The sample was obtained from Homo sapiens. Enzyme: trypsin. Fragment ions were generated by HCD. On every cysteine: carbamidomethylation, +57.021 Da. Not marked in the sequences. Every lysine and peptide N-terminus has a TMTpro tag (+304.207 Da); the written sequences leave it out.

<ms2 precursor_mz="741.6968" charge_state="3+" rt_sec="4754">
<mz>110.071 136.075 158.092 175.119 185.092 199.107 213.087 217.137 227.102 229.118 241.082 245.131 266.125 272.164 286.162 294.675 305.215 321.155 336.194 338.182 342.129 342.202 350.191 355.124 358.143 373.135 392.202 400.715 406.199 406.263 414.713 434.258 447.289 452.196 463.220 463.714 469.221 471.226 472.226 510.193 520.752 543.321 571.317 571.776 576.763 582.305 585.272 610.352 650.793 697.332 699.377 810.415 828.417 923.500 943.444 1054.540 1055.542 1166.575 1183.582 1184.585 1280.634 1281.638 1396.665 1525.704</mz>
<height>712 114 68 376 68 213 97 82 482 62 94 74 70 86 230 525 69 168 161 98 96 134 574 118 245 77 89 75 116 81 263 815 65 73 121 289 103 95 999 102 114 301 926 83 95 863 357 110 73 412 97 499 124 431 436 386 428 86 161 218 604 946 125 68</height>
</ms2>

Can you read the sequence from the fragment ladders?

Neutral precursor mass: 2222.069 Da, from m/z 741.6968 at charge 3+.

y ladder, starting at 19.018 for water plus a proton, read from the C-terminus:
y1 175.119: +156.101 = R
y2 338.182: +163.063 = Y
y3 469.221: +131.039 = M
y4 582.305: +113.084 = L/I
y5 697.332: +115.027 = D
y6 810.415: +113.083 = L/I
y7 923.500: +113.085 = L/I
y8 1054.540: +131.040 = M
y9 1183.582: +129.042 = E
y10 1280.634: +97.052 = P
What remains between the final y ion and the whole peptide (MH+)? 942.44 = a gap, left open

b ions read from the N-terminal end; the starting point is a proton (1.007):
b1 434.258: +433.251 = E with the terminal +304.21
b2 571.317: +137.059 = H
b3 699.377: +128.060 = Q
b4 828.417: +129.040 = E
b5 943.444: +115.027 = D

Sequence matched: EHQEDPEMLIDLMYR (theoretical mass 2222.067 Da). These steps cannot tell L from I.

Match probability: 99%
Assigned peaks: y(1) (175.12), y(2) (338.18), y(3) (469.22), y(4) (582.31), y(5) (697.33), y(6) (810.42), y(7) (923.50), y(8) (1054.54), y(9) (1183.58), y(10) (1280.63), b(1) (434.26), b(2) (571.32), b(2)++ (286.16), b(3) (699.38), b(3)++ (350.19), b(4) (828.42), b(4)++ (414.71), b(5) (943.44), b(5)++ (472.23), b(6)++ (520.75), b(7)++ (585.27), b(8)++ (650.79), y(1)-NH3 (158.09), y(2)-NH3 (321.16), y(3)-NH3 (452.20), b(4)-NH3++ (406.20), b(5)-H2O++ (463.22), b(5)-NH3++ (463.71), b(7)-NH3++ (576.76), a(1) (406.26), a(2) (543.32), internal-DP-CO (185.09), internal-PE-CO (199.11), internal-DP (213.09), internal-ML-CO (217.14), internal-PE (227.10), internal-ID (229.12), internal-ML (245.13), internal-HQ (266.13), internal-EDP (342.13), internal-LID (342.20), internal-QED-H2O (355.12), internal-PEM (358.14), internal-QED (373.14), internal-PEML (471.23), internal-HQED (510.19), imm(H) (110.07), imm(Y) (136.08), whole tag (305.22), y(8) isotope (1055.54), y(9) isotope (1184.59), y(10) isotope (1281.64)